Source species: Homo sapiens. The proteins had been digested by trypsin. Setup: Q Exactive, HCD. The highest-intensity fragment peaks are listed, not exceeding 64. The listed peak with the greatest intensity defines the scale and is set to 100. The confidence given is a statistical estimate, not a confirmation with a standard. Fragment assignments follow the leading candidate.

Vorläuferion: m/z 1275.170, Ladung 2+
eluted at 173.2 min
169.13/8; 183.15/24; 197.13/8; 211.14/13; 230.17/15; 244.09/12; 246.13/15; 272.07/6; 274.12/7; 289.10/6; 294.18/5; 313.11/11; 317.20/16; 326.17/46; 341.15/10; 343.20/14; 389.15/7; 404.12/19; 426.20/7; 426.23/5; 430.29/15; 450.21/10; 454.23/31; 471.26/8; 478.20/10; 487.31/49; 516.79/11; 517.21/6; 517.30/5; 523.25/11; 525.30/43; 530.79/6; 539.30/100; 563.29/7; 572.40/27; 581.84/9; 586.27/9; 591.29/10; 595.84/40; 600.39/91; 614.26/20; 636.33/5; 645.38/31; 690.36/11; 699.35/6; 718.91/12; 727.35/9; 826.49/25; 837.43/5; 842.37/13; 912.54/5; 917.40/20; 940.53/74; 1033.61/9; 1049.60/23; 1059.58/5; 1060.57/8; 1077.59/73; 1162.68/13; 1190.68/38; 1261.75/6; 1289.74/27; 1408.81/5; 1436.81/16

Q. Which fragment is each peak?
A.
917.40 → y8
317.20 → b1
430.29 → b2
487.31 → b3
600.39 → b4
826.49 → b6
940.53 → b7
1077.59 → b8
1190.68 → b9
1289.74 → b10
645.38 → b10^2
1436.81 → b11
718.91 → b11^2
1059.58 → b8-H2O
1060.57 → b8-NH3
572.40 → a4
912.54 → a7
1049.60 → a8
1162.68 → a9
1261.75 → a10
1408.81 → a11
169.13 → int. PV-CO
183.15 → int. LP-CO
197.13 → int. PV
211.14 → int. LP
244.09 → int. EN
246.13 → int. C(cam)I-CO
274.12 → int. C(cam)I
289.10 → int. QC(cam)
294.18 → int. PVP
326.17 → int. PID
341.15 → int. PEN
389.15 → int. C(cam)ID
404.12 → int. DQC(cam)
454.23 → int. LPEN
478.20 → int. PENH
517.21 → int. IDQC(cam)
591.29 → int. PENHI
614.26 → int. PIDQC(cam)
690.36 → int. PENHIV
727.35 → int. PIDQC(cam)I
230.17 → tag ion

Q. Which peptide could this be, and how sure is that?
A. (tmt)-SLGLPENHIVFPVPIDQC(cam)IDG
Estimated probability: 99%
Could also be: none

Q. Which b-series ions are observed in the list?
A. b1, b2, b3, b4, b6, b7, b8, b9, b10 and b11.